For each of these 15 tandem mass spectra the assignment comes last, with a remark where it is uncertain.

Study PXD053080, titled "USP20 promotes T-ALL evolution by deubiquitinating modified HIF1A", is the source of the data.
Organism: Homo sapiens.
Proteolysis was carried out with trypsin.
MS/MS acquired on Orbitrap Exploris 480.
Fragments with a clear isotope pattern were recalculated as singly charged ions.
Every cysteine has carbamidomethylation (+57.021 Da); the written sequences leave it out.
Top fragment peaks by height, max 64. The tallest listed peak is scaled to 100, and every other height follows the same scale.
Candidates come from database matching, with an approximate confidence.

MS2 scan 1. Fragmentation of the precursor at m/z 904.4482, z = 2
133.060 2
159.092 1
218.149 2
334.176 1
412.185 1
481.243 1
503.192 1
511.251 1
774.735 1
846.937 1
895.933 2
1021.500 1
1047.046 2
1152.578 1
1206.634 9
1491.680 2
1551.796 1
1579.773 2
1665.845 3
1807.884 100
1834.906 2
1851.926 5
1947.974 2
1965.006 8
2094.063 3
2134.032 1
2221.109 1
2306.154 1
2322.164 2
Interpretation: DLNCVPEIADTLGAVAK + a sodium ion in place of a proton (+21.982 Da) (site open) (prob. 0.40)
Peak annotations: parent = 1807.884 | y12 = 1206.634 | b14 = 1491.680 | y15 = 1579.773 | parent-NH3++ = 895.933 | y2 = 218.149 | y16++ = 846.937 | b4 = 503.192

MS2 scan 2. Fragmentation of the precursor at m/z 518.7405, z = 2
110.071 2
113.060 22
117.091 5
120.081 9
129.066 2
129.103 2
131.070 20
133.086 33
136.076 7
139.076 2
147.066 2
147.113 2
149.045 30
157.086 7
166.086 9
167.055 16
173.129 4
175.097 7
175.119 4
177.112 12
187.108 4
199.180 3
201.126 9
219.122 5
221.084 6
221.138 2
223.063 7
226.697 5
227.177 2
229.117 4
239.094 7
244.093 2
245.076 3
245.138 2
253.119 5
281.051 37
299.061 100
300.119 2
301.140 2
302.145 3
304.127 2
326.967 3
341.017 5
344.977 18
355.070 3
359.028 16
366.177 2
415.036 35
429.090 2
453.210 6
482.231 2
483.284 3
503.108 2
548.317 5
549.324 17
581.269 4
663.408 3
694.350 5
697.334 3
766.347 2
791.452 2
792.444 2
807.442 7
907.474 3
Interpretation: VEHSPFSSF (prob. 0.80)
Peak annotations: y1 = 166.086 | a2 = 201.126 | F immonium = 120.081 | b4 = 453.210 | y2 = 253.119 | b2 = 229.117 | b6 = 697.334 | b3 = 366.177 | H immonium = 110.071 | b7-H2O = 766.347

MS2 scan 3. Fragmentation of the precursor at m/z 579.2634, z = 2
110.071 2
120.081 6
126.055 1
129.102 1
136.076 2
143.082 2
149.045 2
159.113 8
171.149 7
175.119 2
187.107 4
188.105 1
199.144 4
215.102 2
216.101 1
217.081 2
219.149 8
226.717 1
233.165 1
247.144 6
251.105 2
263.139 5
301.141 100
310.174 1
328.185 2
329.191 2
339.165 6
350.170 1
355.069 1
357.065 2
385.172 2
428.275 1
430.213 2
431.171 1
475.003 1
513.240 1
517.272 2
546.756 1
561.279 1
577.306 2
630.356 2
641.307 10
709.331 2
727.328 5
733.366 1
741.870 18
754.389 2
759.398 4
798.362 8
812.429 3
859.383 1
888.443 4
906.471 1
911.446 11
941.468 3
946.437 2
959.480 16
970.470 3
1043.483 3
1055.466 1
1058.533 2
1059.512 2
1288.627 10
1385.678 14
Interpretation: NPSDSAVHSPF (prob. 0.65)
Peak annotations: F immonium = 120.081 | y2 = 263.139 | y10 = 1043.483 | H immonium = 110.071 | y9 = 946.437 | y10-H2O++ = 513.240 | y8 = 859.383 | y3 = 350.170

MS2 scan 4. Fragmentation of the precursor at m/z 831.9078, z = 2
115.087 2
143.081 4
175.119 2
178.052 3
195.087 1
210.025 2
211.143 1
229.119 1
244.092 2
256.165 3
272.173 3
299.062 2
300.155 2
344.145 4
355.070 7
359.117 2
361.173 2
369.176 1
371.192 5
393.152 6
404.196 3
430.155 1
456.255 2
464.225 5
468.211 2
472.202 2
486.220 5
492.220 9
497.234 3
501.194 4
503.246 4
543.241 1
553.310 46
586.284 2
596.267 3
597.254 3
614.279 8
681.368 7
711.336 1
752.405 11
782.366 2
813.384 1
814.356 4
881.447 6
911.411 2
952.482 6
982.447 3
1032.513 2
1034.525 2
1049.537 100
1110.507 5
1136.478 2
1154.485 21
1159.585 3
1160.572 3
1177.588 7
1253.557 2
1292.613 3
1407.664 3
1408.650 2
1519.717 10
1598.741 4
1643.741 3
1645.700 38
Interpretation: AALDDQPAEAQPPSPR (prob. 0.99)
Mass error: +0.1 ppm; Share of listed intensity explained: 65%; Backbone bonds with an ion: 13 of 15; Protein match: Ubiquitin carboxyl-terminal hydrolase 20 (USP20, Q9Y2K6); Taxon: Homo sapiens; Residues the ladder does not order: P13-S14
Peak annotations: y10 = 1049.537 | y5 = 553.310 | y7 = 752.405 | b6 = 614.279 | y6 = 681.368 | y11 = 1177.588 | y9 = 952.482 | y8 = 881.447 | b11 = 1110.507 | b5 = 486.220 | b4 = 371.192 | internal LDD = 344.145 | b2 = 143.081 | y11-H2O = 1159.585 | y12 = 1292.613 | internal PAEAQ = 497.234 | y11-NH3 = 1160.572 | b6-H2O = 596.267 | b3 = 256.165 | b6-NH3 = 597.254 | y2 = 272.173 | b10 = 982.447 | y4 = 456.255 | internal DDQ = 359.117 | internal LDDQ = 472.202 | b9 = 911.411 | y1 = 175.119 | b5-H2O = 468.211 | internal DQ = 244.092 | internal ALD = 300.155 | a6 = 586.284 | b8 = 782.366 | y10-NH3 = 1032.513 | a2 = 115.087 | internal LD = 229.119 | b7 = 711.336 | internal PAEA = 369.176

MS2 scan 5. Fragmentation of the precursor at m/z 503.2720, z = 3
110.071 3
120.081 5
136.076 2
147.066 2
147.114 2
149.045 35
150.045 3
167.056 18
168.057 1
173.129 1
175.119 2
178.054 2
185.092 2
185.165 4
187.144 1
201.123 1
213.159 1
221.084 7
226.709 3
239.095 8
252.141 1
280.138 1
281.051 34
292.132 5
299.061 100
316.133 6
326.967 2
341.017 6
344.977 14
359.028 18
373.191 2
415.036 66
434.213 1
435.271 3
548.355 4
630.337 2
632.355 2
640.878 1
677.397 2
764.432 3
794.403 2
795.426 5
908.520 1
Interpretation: AAHPGPVNSELFLR (prob. 0.90)
Mass error: -0.1 ppm; Share of listed intensity explained: 7%; Backbone bonds with an ion: 8 of 13; Protein match: Dehydrogenase/reductase SDR family member 13 (DHRS13, Q6UX07); Taxon: Homo sapiens; Residues the ladder does not order: A1-H3, P4-G5, P6-V7, F12-L13
Peak annotations: F immonium = 120.081 | y4 = 548.355 | y6 = 764.432 | H immonium = 110.071 | y3 = 435.271 | b7 = 630.337 | y1 = 175.119 | y5 = 677.397 | b5 = 434.213 | b3 = 280.138

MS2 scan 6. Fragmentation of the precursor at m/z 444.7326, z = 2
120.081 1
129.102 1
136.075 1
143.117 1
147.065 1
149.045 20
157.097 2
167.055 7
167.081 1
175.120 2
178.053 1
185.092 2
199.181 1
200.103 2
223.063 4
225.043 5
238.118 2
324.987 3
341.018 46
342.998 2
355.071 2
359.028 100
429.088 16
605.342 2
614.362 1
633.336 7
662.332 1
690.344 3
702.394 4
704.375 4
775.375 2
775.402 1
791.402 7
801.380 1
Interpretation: PSAPVFDR (prob. 0.80)
Peak annotations: y7 = 791.402 | y5 = 633.336 | y6 = 704.375 | b2 = 185.092 | b3-H2O = 238.118 | y1 = 175.120 | a2 = 157.097 | b2-H2O = 167.081 | F immonium = 120.081

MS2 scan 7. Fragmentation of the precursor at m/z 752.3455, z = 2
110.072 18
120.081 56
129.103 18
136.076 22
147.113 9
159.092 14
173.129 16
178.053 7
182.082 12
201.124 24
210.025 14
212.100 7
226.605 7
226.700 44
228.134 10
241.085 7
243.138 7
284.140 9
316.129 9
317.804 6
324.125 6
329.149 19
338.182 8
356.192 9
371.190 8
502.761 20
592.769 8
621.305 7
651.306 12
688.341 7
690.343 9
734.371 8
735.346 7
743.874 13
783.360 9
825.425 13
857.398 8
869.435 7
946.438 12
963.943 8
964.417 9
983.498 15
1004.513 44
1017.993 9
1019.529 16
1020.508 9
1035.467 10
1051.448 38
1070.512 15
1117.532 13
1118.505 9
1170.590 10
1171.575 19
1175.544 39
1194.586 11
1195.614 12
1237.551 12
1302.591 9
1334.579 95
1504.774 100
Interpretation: KDTLTEEETQFY (prob. 0.80)
Peak annotations: F immonium = 120.081 | b10 = 1175.544 | Y immonium = 136.076 | y2 = 329.149 | y1 = 182.082 | b8 = 946.438

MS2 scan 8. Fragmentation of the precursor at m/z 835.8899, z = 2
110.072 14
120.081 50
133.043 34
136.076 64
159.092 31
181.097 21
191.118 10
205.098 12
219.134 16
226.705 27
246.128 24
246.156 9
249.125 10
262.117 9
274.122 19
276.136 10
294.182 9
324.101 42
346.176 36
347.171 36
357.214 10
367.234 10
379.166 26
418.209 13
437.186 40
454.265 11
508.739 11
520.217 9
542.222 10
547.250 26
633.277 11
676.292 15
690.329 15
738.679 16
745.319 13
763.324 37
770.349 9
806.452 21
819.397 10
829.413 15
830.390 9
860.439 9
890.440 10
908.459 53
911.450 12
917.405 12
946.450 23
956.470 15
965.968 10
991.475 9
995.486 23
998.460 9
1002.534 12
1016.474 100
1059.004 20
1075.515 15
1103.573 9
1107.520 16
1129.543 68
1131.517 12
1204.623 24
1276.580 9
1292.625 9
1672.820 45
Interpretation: AFQAEESPGVIYCIS (prob. 0.99)
Mass error: -0.3 ppm; Share of listed intensity explained: 59%; Backbone bonds with an ion: 10 of 14; Protein match: Ubiquitin carboxyl-terminal hydrolase 20 (USP20, Q9Y2K6); Taxon: Homo sapiens; Residues the ladder does not order: A1-Q3, P8-G9, I14-S15
Peak annotations: b10 = 1016.474 | b11 = 1129.543 | Y immonium = 136.076 | y8 = 908.459 | F immonium = 120.081 | internal YC = 324.101 | internal IYC = 437.186 | b7 = 763.324 | b3 = 347.171 | C(cam) immonium = 133.043 | y3 = 379.166 | b5 = 547.250 | internal CI-CO = 246.128 | y9 = 995.486 | internal CI = 274.122 | y2 = 219.134 | internal PGVIYC = 690.329 | b6 = 676.292 | b7-H2O = 745.319 | b4 = 418.209 | b9 = 917.405 | y4 = 542.222 | internal FQ = 276.136 | a2 = 191.118 | internal PGVI = 367.234 | y8-H2O = 890.440 | b12 = 1292.625 | b10-H2O = 998.460

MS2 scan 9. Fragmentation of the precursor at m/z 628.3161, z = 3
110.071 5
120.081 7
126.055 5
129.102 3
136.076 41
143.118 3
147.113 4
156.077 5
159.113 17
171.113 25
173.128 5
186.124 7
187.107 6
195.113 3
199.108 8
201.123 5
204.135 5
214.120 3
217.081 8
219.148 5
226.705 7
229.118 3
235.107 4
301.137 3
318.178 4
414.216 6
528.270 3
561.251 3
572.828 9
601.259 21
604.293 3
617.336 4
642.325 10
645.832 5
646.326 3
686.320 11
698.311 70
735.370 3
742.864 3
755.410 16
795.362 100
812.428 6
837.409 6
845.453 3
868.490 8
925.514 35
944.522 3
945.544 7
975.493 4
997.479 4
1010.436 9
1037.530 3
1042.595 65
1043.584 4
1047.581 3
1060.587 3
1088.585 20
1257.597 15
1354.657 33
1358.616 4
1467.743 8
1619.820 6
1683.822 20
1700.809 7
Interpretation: YIHVELIGYPPPSSSSH (prob. 0.99)
Mass error: +0.2 ppm; Share of listed intensity explained: 52%; Backbone bonds with an ion: 9 of 16; Protein match: E3 ubiquitin-protein ligase HERC2 (HERC2, O95714); Taxon: Homo sapiens; Residues the ladder does not order: Y1-H3, V4-E5, P12-S16
Peak annotations: y8 = 795.362 | y7 = 698.311 | Y immonium = 136.076 | b8 = 925.514 | internal IG = 171.113 | y6 = 601.259 | b9 = 1088.585 | b6 = 755.410 | b5 = 642.325 | b7 = 868.490 | b3 = 414.216 | H immonium = 110.071 | y1 = 156.077 | internal VE-CO = 201.123 | internal IG-CO = 143.118 | internal PP = 195.113 | internal VE = 229.118 | a9 = 1060.587 | y14++ = 735.370 | y6++ = 301.137

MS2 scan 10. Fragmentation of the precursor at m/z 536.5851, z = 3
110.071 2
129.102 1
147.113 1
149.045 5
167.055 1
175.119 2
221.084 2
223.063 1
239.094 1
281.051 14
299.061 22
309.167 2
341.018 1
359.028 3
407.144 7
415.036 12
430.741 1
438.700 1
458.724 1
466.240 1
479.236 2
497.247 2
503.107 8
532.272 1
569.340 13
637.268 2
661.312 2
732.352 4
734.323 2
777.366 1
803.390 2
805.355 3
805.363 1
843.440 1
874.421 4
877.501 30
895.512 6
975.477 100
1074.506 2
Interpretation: PSSHGGGGPAAAEEEVR (prob. 0.90)
Mass error: -0.1 ppm; Share of listed intensity explained: 10%; Backbone bonds with an ion: 7 of 16; Protein match: Diacylglycerol O-acyltransferase 1 (DGAT1, O75907); Taxon: Homo sapiens; Residues the ladder does not order: P1-G8, E14-V16
Peak annotations: y6 = 732.352 | y8 = 874.421 | b10 = 805.355 | y7 = 803.390 | y1 = 175.119 | H immonium = 110.071 | b8 = 637.268 | y5 = 661.312 | b9 = 734.323 | a10 = 777.366 | y4 = 532.272 | b11++ = 438.700

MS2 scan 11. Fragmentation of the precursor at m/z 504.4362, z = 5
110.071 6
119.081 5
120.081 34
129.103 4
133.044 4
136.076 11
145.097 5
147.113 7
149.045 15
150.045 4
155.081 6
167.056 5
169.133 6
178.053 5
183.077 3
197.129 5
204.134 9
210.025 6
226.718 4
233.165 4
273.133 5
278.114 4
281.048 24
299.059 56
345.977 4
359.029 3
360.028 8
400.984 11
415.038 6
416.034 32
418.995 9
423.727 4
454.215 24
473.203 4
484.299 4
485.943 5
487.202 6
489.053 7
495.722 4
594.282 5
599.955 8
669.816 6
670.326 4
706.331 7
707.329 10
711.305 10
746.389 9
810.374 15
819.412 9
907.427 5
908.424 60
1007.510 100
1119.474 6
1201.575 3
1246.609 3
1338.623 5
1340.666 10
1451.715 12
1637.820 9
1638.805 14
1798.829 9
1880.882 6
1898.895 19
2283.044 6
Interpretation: EAGNTFTCSVLHEGLHNHHTEK (prob. 0.90)
Mass error: -0.4 ppm; Share of listed intensity explained: 20%; Backbone bonds with an ion: 8 of 21; Residues the ladder does not order: E1-T5, S9-V10, E13-E21
Peak annotations: F immonium = 120.081 | y16 = 1898.895 | y12 = 1451.715 | y14++ = 819.412 | y14 = 1637.820 | y15+++ = 599.955 | y1 = 147.113 | y16-H2O = 1880.882 | y11++ = 669.816 | H immonium = 110.071 | y11 = 1338.623 | y1-H2O = 129.103 | b5 = 473.203 | C(cam) immonium = 133.044 | y10 = 1201.575 | b2-H2O = 183.077

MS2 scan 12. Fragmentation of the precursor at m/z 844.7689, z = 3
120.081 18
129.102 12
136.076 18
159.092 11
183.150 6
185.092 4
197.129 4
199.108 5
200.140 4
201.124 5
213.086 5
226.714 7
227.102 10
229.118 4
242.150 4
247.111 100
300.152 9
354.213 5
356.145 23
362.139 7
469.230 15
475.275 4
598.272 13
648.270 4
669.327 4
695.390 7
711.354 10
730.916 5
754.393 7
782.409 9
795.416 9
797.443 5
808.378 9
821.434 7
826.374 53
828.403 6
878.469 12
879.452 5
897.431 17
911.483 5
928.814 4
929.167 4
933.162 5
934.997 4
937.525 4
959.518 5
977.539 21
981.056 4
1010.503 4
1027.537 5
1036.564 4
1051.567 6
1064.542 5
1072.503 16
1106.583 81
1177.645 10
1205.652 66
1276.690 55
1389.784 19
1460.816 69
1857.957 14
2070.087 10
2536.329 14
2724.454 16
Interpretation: KGPAPELQGVEVALAPEELELDPM (prob. 0.90)
Mass error: +0.8 ppm; Share of listed intensity explained: 60%; Backbone bonds with an ion: 10 of 23; Protein match: Splicing factor 3B subunit 2 (SF3B2, Q13435); Taxon: Homo sapiens; Residues the ladder does not order: K1-A4, P5-G9, P16-L21, P23-M24
Peak annotations: y2 = 247.111 | b11 = 1106.583 | b15 = 1460.816 | b12 = 1205.652 | b13 = 1276.690 | internal PEE = 356.145 | b10 = 977.539 | b14 = 1389.784 | internal PEEL = 469.230 | internal PEELE = 598.272 | b9 = 878.469 | internal PEELEL = 711.354 | internal PE = 227.102 | y3 = 362.139 | b14++ = 695.390 | b4 = 354.213 | b15++ = 730.916 | internal VE-CO = 201.124 | internal DP = 213.086 | internal PE-CO = 199.108 | b10-H2O = 959.518 | internal LQ = 242.150 | internal VE = 229.118 | internal DP-CO = 185.092

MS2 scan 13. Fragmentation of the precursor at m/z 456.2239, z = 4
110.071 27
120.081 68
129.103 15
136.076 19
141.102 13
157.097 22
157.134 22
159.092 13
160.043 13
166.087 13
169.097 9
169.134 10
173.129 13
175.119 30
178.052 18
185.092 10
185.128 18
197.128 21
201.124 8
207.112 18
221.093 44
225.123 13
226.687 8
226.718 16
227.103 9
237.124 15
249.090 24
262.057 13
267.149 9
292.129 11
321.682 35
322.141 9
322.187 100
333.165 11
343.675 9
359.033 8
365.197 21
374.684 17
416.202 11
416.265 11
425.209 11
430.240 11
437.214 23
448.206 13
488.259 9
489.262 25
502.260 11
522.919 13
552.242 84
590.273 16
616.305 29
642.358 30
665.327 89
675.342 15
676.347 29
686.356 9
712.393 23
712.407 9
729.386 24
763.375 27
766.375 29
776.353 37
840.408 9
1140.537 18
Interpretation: PASPESLHYHLCSAPR (prob. 0.65)
Peak annotations: y1 = 175.119 | H immonium = 110.071 | Y immonium = 136.076 | y4-NH3++ = 207.112 | y9 = 1140.537 | y5 = 590.273 | a2 = 141.102 | y13+++ = 522.919 | y4 = 430.240 | y7 = 840.408 | b2 = 169.097

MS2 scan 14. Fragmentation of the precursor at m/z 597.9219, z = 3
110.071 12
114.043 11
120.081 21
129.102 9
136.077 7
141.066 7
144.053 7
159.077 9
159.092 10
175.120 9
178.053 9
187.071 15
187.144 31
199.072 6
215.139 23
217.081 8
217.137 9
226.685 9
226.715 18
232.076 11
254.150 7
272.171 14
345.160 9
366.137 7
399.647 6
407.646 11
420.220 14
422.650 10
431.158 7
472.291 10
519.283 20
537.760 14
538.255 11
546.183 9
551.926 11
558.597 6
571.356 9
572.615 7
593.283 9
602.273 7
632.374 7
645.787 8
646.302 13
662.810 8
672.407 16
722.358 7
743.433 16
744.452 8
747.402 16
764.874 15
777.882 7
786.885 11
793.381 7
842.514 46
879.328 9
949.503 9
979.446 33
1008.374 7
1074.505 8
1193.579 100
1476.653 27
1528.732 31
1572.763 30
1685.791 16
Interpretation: ADEGESESEDDDLKPR (prob. 0.90)
Mass error: -0.2 ppm; Share of listed intensity explained: 13%; Backbone bonds with an ion: 7 of 15; Protein match: Ubiquitin carboxyl-terminal hydrolase 20 (USP20, Q9Y2K6); Taxon: Homo sapiens; Residues the ladder does not order: A1-D2, G4-E5, S8-K14
Peak annotations: y13 = 1476.653 | b2 = 187.071 | y9++ = 537.760 | y2 = 272.171 | y10-H2O++ = 593.283 | y1 = 175.120 | a2 = 159.077 | y9 = 1074.505 | y11++ = 645.787 | y10++ = 602.273

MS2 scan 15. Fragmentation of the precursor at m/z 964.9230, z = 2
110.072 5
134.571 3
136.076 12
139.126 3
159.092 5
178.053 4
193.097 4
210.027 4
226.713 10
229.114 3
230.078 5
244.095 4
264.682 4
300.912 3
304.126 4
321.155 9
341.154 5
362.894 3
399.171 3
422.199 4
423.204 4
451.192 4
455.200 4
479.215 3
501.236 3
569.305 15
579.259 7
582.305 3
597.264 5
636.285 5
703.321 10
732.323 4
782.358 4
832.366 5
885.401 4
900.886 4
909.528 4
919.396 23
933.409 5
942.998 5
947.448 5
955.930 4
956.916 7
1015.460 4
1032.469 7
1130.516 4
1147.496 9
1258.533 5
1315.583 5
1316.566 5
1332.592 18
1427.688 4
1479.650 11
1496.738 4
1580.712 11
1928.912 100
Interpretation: GAGYTFGQDISETFNHAN (prob. 0.99)
Mass error: -1.2 ppm; Share of listed intensity explained: 38%; Backbone bonds with an ion: 11 of 17; Residues the ladder does not order: G1-A2, G3-Y4, G7-Q8, T13-F14, H16-N18
Peak annotations: y8 = 919.396 | y12 = 1332.592 | Y immonium = 136.076 | y14 = 1580.712 | y13 = 1479.650 | y6 = 703.321 | y10 = 1147.496 | y9 = 1032.469 | b6-H2O = 579.259 | y7 = 832.366 | y3 = 341.154 | b7-H2O = 636.285 | H immonium = 110.072 | b6 = 597.264 | y11-NH3 = 1258.533 | parent-H2O++ = 955.930 | y4 = 455.200 | y16++ = 900.886 | y9-NH3 = 1015.460 | b8 = 782.358